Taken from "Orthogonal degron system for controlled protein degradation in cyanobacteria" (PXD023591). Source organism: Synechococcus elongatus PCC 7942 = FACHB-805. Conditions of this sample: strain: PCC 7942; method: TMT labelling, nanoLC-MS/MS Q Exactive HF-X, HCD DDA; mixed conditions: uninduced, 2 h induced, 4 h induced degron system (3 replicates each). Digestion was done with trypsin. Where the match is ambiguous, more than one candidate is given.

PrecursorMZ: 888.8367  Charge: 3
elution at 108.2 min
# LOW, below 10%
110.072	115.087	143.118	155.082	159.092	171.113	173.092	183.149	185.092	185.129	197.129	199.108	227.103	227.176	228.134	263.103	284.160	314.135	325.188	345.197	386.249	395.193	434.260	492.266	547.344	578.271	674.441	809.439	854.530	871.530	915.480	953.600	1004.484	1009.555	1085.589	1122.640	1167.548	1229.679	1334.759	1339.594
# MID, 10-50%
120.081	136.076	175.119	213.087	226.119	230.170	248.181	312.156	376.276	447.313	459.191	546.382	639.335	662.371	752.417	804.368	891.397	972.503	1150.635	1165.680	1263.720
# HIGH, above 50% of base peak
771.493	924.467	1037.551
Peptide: (tmt)-GFLDFDLLIATPDVM(ox)PQVAK(tmt), 0.90
Calculated monoisotopic mass: 2663.4650 Da | Matched intensity: 76% | Cleavages seen: 15 of 19 | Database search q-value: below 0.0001
Marked peaks:
120.081 immonium F
143.118 internal VA-28
155.082 internal AT-18
171.113 internal VA
173.092 internal AT
185.092 internal PD-28
185.129 internal IA
199.108 internal TP
213.087 internal PD
226.119 internal PQ
227.176 internal LL
228.134 internal QV
230.170 whole tag
263.103 internal DF
312.156 internal PDV
314.135 internal TPD
325.188 internal PQV
376.276 y1
386.249 y5^2
434.260 b2
447.313 y2
459.191 internal PDVM(ox)
546.382 y3
547.344 b3
662.371 b4
674.441 y4
771.493 y5
809.439 b5
854.530 y6-64
924.467 b6
953.600 y7-64
1009.555 a7
1037.551 b7
1122.640 a8
1150.635 b8
1165.680 y9-64
1229.679 y9
1263.720 b9
1334.759 b10